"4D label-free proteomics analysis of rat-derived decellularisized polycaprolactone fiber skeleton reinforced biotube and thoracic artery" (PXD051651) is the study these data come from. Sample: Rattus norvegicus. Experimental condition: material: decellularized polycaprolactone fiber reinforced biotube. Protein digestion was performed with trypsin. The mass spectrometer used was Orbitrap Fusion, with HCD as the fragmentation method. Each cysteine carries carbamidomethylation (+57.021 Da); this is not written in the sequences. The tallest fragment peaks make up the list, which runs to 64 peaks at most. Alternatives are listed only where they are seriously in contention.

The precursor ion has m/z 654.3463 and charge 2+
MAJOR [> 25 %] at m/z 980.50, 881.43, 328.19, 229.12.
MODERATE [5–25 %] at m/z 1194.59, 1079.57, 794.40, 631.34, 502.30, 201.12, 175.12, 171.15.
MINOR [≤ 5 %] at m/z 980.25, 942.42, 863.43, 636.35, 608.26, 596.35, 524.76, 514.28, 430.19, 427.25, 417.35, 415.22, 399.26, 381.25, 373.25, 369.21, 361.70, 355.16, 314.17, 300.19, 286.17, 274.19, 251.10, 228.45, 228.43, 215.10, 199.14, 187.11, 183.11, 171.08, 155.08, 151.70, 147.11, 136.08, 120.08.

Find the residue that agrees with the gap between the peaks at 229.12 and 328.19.
The step is 99.07; valine (V) has residue mass 99.07 and matches it.

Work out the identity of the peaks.
imm. Y (136.08), internal-VV-CO (171.15), y1 (175.12), internal-VS (187.11), internal-VV (199.14), a2 (201.12), internal-DV (215.10), b2 (229.12), internal-SY (251.10), y2 (274.19), internal-VVS (286.17), a3 (300.19), internal-DVV (314.17), b3 (328.19), y3 (373.25), a4 (399.26), b4 (427.25), y4 (502.30), b5 (514.28), y5 (631.34), y6 (794.40), y7-H2O (863.43), y7 (881.43), y8 (980.50), y9 (1079.57), y10 (1194.59)

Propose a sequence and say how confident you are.
1) LDVVSYEEVVR, probability 99%

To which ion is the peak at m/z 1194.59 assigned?
m/z 1194.59 is identified as y10, representing the last 10 residues (DVVSYEEVVR), charge 1+.

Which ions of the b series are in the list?
b2, b3, b4 and b5.

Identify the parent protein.
55 kDa erythrocyte membrane protein (Mpp1, Q6F6B2), residues 267 to 277; the same sequence is also encoded elsewhere (other genes: 1).